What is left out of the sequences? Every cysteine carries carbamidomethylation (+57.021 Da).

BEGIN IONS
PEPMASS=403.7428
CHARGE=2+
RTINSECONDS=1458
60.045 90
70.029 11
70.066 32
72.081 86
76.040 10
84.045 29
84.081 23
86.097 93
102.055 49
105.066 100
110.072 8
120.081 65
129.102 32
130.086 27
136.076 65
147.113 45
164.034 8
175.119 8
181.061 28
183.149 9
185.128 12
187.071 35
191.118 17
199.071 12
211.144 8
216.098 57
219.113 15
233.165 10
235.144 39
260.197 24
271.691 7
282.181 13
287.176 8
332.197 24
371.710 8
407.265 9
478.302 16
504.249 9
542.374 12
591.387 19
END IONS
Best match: SQLAFIK (0.99)
Chemical formula: C38H63N9O10
Calculated monoisotopic mass: 805.4698 Da
Precursor error: +1.6 ppm
Intensity explained: 48%
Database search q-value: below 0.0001
Organism: Aliivibrio salmonicida
Observed mass: 805.471 Da
Residues whose order the peaks leave open: S1-Q2
Fragment annotation: imm(L/I) 86.097, a1 60.045, imm(F) 120.081, b2 216.098, y1 147.113, y1-H2O 129.102, imm(Q-NH3) 84.045, y1-NH3 130.086, y2 260.197, int LAF 332.197, imm(K-NH3) 84.081, y5 591.387, y4 478.302, b2-NH3 199.071, y3 407.265

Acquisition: The sample is from Aliivibrio salmonicida LFI1238. Protease: trypsin. Spectra were acquired by HCD fragmentation; the instrument was Q Exactive.